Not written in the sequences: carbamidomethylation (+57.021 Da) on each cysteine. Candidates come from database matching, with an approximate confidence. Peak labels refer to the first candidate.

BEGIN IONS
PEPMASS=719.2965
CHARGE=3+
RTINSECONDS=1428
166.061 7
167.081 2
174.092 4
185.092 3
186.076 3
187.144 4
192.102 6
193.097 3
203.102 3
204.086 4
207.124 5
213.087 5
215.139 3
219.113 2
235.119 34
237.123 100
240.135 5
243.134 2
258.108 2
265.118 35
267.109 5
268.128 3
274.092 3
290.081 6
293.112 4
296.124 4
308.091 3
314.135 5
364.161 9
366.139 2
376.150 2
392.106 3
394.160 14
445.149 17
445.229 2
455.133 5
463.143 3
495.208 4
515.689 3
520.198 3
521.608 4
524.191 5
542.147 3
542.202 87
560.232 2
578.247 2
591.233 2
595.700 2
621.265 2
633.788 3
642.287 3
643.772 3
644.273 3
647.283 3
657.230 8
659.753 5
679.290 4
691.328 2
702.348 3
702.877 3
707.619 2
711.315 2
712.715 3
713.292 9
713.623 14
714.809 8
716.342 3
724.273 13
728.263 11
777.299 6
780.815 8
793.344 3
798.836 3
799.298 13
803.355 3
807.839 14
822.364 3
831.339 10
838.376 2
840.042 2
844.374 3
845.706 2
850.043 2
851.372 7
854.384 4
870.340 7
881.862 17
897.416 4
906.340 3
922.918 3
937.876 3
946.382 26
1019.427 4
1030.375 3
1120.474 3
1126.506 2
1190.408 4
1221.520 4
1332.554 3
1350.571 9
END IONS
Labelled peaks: [(308.091, "y2"), (445.149, "y3"), (542.202, "y4"), (657.230, "y5"), (728.263, "y6"), (799.298, "y7"), (870.340, "y8"), (1030.375, "y9"), (515.689, "y9 2+"), (1190.408, "y10"), (595.700, "y10 2+"), (659.753, "y11 2+"), (724.273, "y12 2+"), (780.815, "y13 2+"), (831.339, "y14 2+"), (881.862, "y15 2+"), (946.382, "y16 2+"), (265.118, "b2"), (394.160, "b3"), (495.208, "b4"), (838.376, "b7"), (1126.506, "b9"), (643.772, "b10 2+"), (679.290, "b11 2+"), (714.809, "b12 2+"), (807.839, "b14 2+"), (290.081, "y2-H2O"), (524.191, "y4-H2O"), (937.876, "y16-NH3 2+"), (376.150, "b3-H2O"), (578.247, "b5-H2O"), (691.328, "b6-H2O"), (798.836, "b14-H2O 2+"), (237.123, "a2"), (713.292, "precursor-H2O 3+"), (713.623, "precursor-NH3 3+"), (185.092, "internal-DP-CO"), (187.144, "internal-TL-CO"), (203.102, "internal-TT"), (207.124, "internal-PH-CO"), (213.087, "internal-DP"), (215.139, "internal-TL"), (235.119, "internal-PH"), (243.134, "internal-LE"), (258.108, "internal-AAD"), (267.109, "internal-HE"), (293.112, "internal-YE"), (364.161, "internal-PHE"), (392.106, "internal-CCA"), (445.229, "internal-ETTL"), (463.143, "internal-CCAA"), (520.198, "internal-KCCA"), (644.273, "b10 2+ 13C")]
Proposed peptides:
#1 TYETTLEKCCAAADPHEC | secure
PTMs: only the fixed ones
Calculated monoisotopic mass: 2154.8656 Da
Error: +0.9 ppm
Share of listed intensity explained: 78%
Backbone bonds with an ion: 15 of 17
Termini: one end was not made by the enzyme

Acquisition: Conditions of this sample: material: plasma. The proteins were cleaved with trypsin. Which fragmentation method? HCD.